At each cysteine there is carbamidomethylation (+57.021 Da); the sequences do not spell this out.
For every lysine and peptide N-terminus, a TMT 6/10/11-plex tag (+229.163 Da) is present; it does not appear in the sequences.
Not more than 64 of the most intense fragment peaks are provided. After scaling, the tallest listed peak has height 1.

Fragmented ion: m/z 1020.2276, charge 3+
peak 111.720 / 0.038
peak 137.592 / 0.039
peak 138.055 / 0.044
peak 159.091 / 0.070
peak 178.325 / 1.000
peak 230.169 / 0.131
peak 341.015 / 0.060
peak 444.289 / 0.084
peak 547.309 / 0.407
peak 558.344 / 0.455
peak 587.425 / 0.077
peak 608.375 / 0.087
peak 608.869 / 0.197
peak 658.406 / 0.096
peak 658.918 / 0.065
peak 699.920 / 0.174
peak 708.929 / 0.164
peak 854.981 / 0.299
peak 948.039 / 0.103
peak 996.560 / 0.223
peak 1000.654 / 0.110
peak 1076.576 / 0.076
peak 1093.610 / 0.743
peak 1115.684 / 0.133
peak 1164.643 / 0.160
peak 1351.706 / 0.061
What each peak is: y10 = 1093.610 | y10(2+) = 547.309 | b11(2+) = 854.981 | y9 = 996.560 | b7(2+) = 608.869 | b9-H2O(2+) = 699.920 | b9(2+) = 708.929 | y11 = 1164.643 | b6 = 1115.684 | tag ion = 230.169 | b5 = 1000.654 | b8(2+) = 658.406 | b4(2+) = 444.289 | b1 = 587.425 | y10-NH3 = 1076.576 | imm. W = 159.091
Suggested sequence: KNVSIN[Deamidated]TVTYEWAPPVQNQALAR [highly likely, 95%]
Modified residues: deamidation on N6 | Molecular formula: C132[13C]8H222N34[15N]2O40 | Theoretical neutral mass: 3057.6653 Da | Precursor error: -1.4 ppm | Share of listed intensity explained: 62% | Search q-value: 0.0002 | Protein's organism: Homo sapiens

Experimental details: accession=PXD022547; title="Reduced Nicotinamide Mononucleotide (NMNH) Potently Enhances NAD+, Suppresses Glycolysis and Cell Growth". Sample from Homo sapiens. Conditions of this sample: material: cultured cells. Cleaved with trypsin. Spectra were recorded on Orbitrap Fusion Lumos using HCD fragmentation.